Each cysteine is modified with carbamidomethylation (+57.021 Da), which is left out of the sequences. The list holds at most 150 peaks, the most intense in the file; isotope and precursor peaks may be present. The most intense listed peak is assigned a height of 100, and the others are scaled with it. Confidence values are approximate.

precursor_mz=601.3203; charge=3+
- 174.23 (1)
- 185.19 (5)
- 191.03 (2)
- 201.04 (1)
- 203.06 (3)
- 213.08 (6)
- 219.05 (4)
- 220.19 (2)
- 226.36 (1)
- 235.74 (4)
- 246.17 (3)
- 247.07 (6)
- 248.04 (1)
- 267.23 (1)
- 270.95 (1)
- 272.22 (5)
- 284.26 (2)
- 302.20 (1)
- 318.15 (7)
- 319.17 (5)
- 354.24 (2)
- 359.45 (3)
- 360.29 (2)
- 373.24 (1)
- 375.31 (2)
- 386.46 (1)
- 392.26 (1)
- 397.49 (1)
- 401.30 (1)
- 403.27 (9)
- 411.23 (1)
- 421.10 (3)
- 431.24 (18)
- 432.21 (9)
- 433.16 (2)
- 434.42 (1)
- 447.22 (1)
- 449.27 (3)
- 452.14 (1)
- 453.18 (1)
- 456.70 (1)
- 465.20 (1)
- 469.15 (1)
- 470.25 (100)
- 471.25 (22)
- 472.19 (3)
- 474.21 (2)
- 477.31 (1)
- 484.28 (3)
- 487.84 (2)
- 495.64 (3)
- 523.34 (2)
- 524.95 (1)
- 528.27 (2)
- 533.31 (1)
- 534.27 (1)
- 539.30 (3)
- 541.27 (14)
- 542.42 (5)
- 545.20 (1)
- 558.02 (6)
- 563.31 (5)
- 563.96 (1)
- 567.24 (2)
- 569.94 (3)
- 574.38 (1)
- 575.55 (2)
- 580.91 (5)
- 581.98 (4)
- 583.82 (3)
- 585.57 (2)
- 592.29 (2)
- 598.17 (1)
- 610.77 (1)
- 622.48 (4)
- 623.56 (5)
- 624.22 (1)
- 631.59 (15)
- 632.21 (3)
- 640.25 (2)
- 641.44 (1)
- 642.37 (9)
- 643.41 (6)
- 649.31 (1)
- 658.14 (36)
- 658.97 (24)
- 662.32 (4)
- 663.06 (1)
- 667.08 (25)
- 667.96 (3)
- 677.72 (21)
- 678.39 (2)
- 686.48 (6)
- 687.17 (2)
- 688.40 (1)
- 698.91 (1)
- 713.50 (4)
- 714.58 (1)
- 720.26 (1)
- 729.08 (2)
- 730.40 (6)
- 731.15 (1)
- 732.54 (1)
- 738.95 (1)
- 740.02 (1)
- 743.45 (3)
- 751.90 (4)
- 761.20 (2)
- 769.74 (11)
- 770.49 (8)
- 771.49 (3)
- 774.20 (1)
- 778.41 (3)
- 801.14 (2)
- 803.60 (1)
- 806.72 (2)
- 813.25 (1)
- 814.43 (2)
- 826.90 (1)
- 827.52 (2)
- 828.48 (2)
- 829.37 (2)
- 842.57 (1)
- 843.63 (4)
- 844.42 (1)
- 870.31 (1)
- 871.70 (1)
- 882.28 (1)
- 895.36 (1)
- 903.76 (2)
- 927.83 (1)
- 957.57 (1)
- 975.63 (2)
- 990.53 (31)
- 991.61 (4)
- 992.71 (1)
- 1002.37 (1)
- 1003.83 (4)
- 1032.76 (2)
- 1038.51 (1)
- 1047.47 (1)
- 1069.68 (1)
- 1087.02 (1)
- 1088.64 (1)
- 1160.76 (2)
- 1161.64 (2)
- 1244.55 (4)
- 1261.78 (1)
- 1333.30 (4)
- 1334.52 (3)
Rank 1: FVALPLEGFDATAPTPR
Assignment confidence: 99%
Other possibilities: none found
Precursor error: -1.1 ppm
Backbone bonds with an ion: 10 of 16
Neutral mass: 1800.939 Da
Stretches of unproven order: F1-V2, L6-F9, P14-T15, P16-R17
Matched peaks: 470.25 -> y4+ | 658.14 -> b13-H2O++ | 667.08 -> b13++ | 471.25 -> y4+ iso1 | 677.72 -> y13-NH3++ or y13-H2O++ | 431.24 -> b4+ | 631.59 -> b12++ | 541.27 -> y5+ | 769.74 -> y15-H2O++ or y15-NH3++ | 642.37 -> y6+ | 403.27 -> a4+ | 318.15 -> b3+ | 686.48 -> y13++ | 247.07 -> b2+ | 542.42 -> y5+ iso1 | 580.91 -> b11++ | 272.22 -> y2+ | 219.05 -> a2+ | 713.50 -> y7+ | 778.41 -> y15++ | 828.48 -> y8+ | 528.27 -> b5+ | 714.58 -> y7+ iso1

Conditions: The sample originates from Cutibacterium granulosum DSM 20700. enzyme=trypsin. Fragmentation: CID; instrument: Orbitrap Fusion Lumos. Fragments were measured at unit resolution, so match them within 0.5 m/z.